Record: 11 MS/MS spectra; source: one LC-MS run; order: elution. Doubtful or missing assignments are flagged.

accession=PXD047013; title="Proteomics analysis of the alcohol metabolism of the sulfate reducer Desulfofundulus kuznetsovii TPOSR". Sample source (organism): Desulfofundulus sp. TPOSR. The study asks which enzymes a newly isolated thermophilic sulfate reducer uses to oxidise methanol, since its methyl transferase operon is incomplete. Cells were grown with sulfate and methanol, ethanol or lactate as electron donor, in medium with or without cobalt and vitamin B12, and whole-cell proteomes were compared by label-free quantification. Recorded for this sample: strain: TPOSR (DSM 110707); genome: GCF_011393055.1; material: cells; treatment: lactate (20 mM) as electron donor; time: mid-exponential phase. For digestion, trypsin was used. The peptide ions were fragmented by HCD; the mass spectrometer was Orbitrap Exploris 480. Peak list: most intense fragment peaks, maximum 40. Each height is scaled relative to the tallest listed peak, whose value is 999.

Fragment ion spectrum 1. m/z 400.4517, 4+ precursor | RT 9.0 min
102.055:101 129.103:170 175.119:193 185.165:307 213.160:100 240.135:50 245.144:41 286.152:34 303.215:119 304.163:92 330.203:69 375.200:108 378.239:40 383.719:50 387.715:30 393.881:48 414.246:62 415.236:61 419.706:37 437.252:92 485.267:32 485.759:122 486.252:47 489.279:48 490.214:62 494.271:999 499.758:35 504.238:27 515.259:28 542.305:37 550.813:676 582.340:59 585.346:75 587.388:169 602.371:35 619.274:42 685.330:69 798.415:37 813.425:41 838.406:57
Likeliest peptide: EKPPRVDTGDEAER
Chance of being right: 0.90
Next best: -
Formula: C65H107N21O26 | Theoretical neutral mass: 1597.7696 Da | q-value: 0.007
Fragment annotation: 102.055: a1 | 175.119: y1 | 240.135: b2-H2O | 286.152: y2-H2O | 304.163: y2 | 375.200: y3 | 504.238: y4 | 619.274: y5

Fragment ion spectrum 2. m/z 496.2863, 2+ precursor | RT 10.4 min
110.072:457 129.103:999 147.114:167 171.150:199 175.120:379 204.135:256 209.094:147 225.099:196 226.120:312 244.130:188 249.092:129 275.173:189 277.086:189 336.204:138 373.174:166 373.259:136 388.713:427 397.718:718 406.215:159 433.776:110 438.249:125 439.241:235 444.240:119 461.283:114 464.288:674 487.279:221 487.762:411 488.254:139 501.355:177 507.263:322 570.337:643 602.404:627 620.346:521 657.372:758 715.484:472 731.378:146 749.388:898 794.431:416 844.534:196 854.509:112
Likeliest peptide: M(ox)EITKVVR
Chance of being right: 0.99
Next best: -
Formula: C42H78N12O13S | Theoretical neutral mass: 990.5532 Da | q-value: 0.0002
Fragment annotation: 175.120: y1 | 249.092: a2 | 277.086: b2 | 373.259: y3 | 464.288: parent-CH4SO 2+ | 487.279: parent-H2O 2+ | 501.355: y4 | 602.404: y5 | 715.484: y6 | 844.534: y7
Looks chimeric with: DKELTMAGK (2+), giving 147.114: y1 | 204.135: y2 | 244.130: b2 | 275.173: y3 | 373.174: b3 | 406.215: y4 | 507.263: y5 | 620.346: y6 | 749.388: y7

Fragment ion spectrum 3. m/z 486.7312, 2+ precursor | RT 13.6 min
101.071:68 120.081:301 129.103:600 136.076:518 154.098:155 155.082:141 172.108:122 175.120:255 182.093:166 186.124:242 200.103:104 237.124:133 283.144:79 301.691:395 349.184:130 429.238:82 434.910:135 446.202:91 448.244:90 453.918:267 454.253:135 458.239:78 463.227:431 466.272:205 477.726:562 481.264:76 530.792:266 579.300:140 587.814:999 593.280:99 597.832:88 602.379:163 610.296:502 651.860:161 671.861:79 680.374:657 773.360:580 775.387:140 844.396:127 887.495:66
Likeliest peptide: QAYFNSSR
Chance of being right: 0.99
Next best: -
Formula: C42H61N13O14 | Theoretical neutral mass: 971.4461 Da | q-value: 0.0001
Fragment annotation: 101.071: a1 | 120.081: immonium F | 136.076: immonium Y | 172.108: a2 | 175.120: y1 | 182.093: b2-H2O | 200.103: b2 | 349.184: y3 | 446.202: y4-NH3 | 463.227: y4 | 477.726: parent-H2O 2+ | 610.296: y5 | 773.360: y6 | 844.396: y7

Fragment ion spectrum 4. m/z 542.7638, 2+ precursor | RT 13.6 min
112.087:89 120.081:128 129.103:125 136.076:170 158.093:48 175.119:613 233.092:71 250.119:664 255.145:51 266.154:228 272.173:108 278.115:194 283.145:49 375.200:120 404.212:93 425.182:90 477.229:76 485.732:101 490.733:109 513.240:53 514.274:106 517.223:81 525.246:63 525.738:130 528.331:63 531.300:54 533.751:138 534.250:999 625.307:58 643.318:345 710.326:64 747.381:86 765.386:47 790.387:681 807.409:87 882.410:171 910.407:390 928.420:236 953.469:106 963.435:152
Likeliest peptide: NYFERAER
Chance of being right: 0.99
Next best: -
Formula: C47H69N15O15 | Theoretical neutral mass: 1083.5098 Da | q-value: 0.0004
Fragment annotation: 112.087: immonium R-NH3 | 120.081: immonium F | 136.076: immonium Y | 158.093: y1-NH3 | 175.119: y1 | 250.119: a2 | 266.154: y4 2+ | 278.115: b2 | 375.200: y3 | 404.212: y6 2+ | 425.182: b3 | 477.229: y7-NH3 2+ | 514.274: y4-NH3 | 531.300: y4 | 533.751: parent-H2O 2+ | 534.250: parent-NH3 2+ | 643.318: y5-NH3 | 710.326: b5 | 790.387: y6-NH3 | 807.409: y6 | 882.410: a7 | 910.407: b7

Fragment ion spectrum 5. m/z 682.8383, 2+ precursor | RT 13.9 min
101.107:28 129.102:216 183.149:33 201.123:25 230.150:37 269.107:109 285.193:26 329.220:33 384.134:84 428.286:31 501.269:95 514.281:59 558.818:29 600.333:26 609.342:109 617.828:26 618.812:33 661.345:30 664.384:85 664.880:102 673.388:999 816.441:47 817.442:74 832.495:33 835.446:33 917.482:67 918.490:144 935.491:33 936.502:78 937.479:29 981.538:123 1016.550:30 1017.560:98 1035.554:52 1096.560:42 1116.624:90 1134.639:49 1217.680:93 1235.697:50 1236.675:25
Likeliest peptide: MHDPAQALPAGEK
Chance of being right: 0.90
Next best: -
Formula: C58H93N17O19S | Theoretical neutral mass: 1363.6554 Da | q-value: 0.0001
Fragment annotation: 101.107: immonium K | 129.102: y1-H2O | 269.107: b2 | 384.134: b3 | 501.269: y5 | 981.538: y10 | 1096.560: y11

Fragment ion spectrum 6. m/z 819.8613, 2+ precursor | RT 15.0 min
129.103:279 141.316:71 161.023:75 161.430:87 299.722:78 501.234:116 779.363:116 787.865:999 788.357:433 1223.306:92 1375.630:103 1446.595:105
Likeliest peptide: KAGEDAEEMVQEM(ox)R
Chance of being right: 0.30
Next best: KAGEDAEEM(ox)VQEMR (confidence 0.30)
Same sequence; the site is what is uncertain.
Fragment annotation for the first candidate: 501.234: b5 | 787.865: parent-CH4SO 2+ | 1446.595: b13-H2O

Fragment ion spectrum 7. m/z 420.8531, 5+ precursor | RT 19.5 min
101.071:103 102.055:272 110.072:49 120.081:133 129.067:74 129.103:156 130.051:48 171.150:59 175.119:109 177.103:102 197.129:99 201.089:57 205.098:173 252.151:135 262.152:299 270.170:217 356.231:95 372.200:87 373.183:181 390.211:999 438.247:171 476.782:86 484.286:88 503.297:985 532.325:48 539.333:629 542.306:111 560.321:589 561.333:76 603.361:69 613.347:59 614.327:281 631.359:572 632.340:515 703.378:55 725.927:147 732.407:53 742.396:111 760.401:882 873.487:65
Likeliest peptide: KVRPGQKVDITLDVLPGHK
Chance of being right: 0.60
Next best: -
Fragment annotation: 101.071: immonium Q | 110.072: immonium H | 129.103: y1-H2O | 438.247: y4 | 484.286: b13 3+ | 561.333: b10 2+ | 603.361: b11-NH3 2+ | 725.927: b13 2+

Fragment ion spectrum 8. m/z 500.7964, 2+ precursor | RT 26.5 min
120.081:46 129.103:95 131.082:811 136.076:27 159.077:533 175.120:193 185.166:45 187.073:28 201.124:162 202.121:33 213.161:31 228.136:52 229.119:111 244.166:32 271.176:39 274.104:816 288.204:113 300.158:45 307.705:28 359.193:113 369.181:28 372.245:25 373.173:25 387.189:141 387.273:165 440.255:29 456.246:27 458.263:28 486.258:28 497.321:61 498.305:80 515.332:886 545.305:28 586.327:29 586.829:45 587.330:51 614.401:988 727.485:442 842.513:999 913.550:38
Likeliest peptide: SADLVQVLR
Chance of being right: 0.99
Next best: -
Formula: C43H77N13O14 | Theoretical neutral mass: 999.5713 Da | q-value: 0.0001
Fragment annotation: 131.082: a2 | 159.077: b2 | 175.120: y1 | 185.166: int LV-CO | 187.073: int AD | 201.124: int DL-CO | 213.161: int LV | 228.136: int VQ | 229.119: int DL | 271.176: y2-NH3 | 274.104: b3 | 288.204: y2 | 300.158: int ADL | 307.705: y5 2+ | 359.193: a4 | 369.181: b4-H2O | 387.189: b4 | 387.273: y3 | 456.246: int DLVQ | 458.263: a5 | 486.258: b5 | 497.321: y4-H2O | 498.305: y4-NH3 | 515.332: y4 | 614.401: y5 | 727.485: y6 | 842.513: y7 | 913.550: y8

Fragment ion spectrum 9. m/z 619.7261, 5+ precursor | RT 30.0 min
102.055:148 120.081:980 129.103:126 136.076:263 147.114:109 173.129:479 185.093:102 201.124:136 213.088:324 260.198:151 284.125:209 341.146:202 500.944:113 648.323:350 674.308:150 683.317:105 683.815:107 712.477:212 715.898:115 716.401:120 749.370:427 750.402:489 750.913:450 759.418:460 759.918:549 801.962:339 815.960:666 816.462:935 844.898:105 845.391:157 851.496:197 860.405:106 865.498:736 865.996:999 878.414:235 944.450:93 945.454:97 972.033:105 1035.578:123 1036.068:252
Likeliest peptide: RFKFPIRTTPEGSIVPDAGFETGTDDLK
Chance of being right: 0.90
Next best: -
Formula: C139H216N36O44 | Theoretical neutral mass: 3093.5771 Da | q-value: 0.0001
Fragment annotation: 102.055: immonium E | 120.081: immonium F | 129.103: y1-H2O | 147.114: y1 | 173.129: int SI-CO | 185.093: int PD-CO | 201.124: int SI | 213.088: int PD | 260.198: y2 | 284.125: int PEG | 341.146: int PDAG | 648.323: y6 | 674.308: y13-H2O 2+ | 683.317: y13 2+ | 683.815: y13 2+ iso1 | 715.898: b12 2+ | 716.401: b12 2+ iso1 | 749.370: y7 | 759.418: b13 2+ | 759.918: b13 2+ iso1 | 815.960: b14 2+ | 816.462: b14 2+ iso1 | 860.405: y8-H2O | 865.498: b15 2+ | 865.996: b15 2+ iso1 | 878.414: y8

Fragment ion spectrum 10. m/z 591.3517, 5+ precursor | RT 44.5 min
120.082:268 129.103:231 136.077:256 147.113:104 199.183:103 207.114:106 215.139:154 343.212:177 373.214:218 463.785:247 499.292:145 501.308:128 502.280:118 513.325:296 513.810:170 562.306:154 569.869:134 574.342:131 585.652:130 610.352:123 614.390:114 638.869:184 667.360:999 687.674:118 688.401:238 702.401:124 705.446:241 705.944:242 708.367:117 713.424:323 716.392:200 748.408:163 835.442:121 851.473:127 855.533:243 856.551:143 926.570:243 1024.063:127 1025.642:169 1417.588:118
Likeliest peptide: RSLLDKALYASDPLTGLIVAGALIKPEK
Chance of being right: 0.90
Next best: -
Formula: C135H230N34O39 | Theoretical neutral mass: 2951.7059 Da | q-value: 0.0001
Fragment annotation: 129.103: y1-H2O | 136.077: immonium Y | 147.113: y1 | 215.139: int LT | 373.214: y3 | 463.785: y9 2+ | 501.308: y4 | 513.325: y10 2+ | 569.869: y11 2+ | 614.390: y5 | 667.360: b12 2+ | 705.446: y14 2+ | 705.944: y14 2+ iso1 | 713.424: b6 | 851.473: b16 2+ | 855.533: y8 | 926.570: y9 | 1025.642: y10

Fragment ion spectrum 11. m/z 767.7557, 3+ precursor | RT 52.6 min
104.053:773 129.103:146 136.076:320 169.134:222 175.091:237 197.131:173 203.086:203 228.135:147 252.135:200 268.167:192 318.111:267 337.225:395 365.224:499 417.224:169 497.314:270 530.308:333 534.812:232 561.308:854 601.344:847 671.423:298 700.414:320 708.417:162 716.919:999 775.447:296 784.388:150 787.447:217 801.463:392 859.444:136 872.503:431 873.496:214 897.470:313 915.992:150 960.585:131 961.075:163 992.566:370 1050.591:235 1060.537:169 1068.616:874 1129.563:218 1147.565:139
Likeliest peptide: MADPTVILRIMDAVTIPVM(ox)AK
Chance of being right: 0.90
Next best: -
Formula: C101H177N25O29S3 | Theoretical neutral mass: 2300.2306 Da | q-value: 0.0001
Fragment annotation: 104.053: immonium M | 129.103: y1-H2O | 175.091: a2 | 203.086: b2 | 318.111: b3 | 497.314: y5-CH4SO | 561.308: y5 | 775.447: y7 | 787.447: y14 2+ | 992.566: y18 2+